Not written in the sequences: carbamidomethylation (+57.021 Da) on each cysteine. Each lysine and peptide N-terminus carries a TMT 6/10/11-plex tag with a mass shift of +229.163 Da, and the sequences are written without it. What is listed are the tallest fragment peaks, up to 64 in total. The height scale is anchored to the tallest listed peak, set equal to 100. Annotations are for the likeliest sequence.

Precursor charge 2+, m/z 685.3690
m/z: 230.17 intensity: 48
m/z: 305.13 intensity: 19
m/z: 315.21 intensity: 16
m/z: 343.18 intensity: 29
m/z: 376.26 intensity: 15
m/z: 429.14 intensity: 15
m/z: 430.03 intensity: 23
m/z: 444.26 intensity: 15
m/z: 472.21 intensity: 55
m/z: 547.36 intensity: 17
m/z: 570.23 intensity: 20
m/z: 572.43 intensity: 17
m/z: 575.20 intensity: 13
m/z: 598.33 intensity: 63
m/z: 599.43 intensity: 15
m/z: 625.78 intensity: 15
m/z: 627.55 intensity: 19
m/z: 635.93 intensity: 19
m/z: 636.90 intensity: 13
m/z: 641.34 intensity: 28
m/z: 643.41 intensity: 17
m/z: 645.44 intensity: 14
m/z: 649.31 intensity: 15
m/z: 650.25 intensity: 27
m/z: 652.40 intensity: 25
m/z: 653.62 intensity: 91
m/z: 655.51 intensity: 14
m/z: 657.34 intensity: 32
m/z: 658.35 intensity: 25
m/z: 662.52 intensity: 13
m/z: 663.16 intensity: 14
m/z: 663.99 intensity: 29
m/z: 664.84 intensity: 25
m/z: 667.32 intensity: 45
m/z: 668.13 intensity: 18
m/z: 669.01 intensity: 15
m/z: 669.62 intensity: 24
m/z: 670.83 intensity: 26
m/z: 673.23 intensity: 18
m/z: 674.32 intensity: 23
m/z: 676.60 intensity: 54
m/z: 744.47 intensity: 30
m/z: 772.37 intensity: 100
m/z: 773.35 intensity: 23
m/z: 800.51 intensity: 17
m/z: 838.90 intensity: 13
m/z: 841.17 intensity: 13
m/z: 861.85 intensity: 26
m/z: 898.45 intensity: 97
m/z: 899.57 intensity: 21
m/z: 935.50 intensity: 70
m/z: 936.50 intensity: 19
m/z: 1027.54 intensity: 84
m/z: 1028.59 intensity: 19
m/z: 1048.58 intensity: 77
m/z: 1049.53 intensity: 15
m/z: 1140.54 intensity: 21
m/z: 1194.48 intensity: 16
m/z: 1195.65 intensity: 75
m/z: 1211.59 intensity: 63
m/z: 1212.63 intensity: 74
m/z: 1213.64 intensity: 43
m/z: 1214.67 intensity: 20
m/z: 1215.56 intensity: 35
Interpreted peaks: 598.33 (y4), 898.45 (y7), 1027.54 (y8), 343.18 (b1), 472.21 (b2), 643.41 (b4), 772.37 (b5), 935.50 (b6), 1048.58 (b7), 1195.65 (b8), 305.13 (y2-NH3), 315.21 (a1), 444.26 (a2), 676.60 (p-H2O++), 599.43 (y4 isotope), 773.35 (b5 isotope), 899.57 (y7 isotope), 936.50 (b6 isotope), 1028.59 (y8 isotope), 1049.53 (b7 isotope)
Peptide matches: {"IEGNEYIFR": "tentative", "LEGNEYIFR": "tentative"}
The sequence fits with Ile and with Leu.
Observed mass: 1368.723 Da

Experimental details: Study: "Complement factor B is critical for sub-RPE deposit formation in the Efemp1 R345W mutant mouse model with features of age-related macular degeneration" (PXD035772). In terms of species, the sample is from Mus musculus. Whole eyes minus lens; reduction, alkylation, ethanol-chloroform precipitation, trypsin digestion, TMT11 labelling, pooled, high-pH reversed-phase fractionation into 12 fractions, SPS-MS3 on Orbitrap Fusion Lumos. Peptides were generated by digestion with trypsin. These are CID spectra acquired on Orbitrap Fusion Lumos. The fragment scans are low resolution (about ±0.5 m/z).